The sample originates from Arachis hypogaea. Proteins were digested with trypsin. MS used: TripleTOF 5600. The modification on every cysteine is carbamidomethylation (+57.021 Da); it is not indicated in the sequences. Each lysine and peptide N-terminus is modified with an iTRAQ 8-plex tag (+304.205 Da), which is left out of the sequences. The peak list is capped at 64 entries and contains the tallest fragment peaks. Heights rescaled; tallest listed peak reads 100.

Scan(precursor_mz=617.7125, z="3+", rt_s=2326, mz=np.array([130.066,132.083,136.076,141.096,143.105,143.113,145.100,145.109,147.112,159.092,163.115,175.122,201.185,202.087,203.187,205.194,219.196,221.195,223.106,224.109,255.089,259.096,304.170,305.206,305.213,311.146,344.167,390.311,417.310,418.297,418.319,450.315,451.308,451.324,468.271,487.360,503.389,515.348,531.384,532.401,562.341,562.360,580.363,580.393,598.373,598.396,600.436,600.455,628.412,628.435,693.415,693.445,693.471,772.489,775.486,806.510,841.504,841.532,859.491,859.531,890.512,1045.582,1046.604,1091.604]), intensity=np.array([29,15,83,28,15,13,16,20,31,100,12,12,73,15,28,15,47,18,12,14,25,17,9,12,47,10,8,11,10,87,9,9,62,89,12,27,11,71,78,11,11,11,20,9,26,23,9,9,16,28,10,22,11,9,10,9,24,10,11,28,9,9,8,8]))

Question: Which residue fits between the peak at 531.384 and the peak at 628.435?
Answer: Peak-to-peak difference 97.051; matches proline (P), residue mass 97.053.

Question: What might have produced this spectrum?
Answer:
  IIPSGSWILEK, 99%

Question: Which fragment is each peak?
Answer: immonium W = 159.092 | intact tag = 305.213 | b1 = 418.297 | y1 = 451.324 | a2 = 503.389 | b2 = 531.384 | y2 = 580.363 | a3 = 600.436 | b3 = 628.435 | y3 = 693.445 | b5 = 772.489 | b6-18 = 841.504

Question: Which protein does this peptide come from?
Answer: Mannosyl-oligosaccharide glucosidase (Ahy_B03g061827, A0A444ZS71), residues 717 to 727.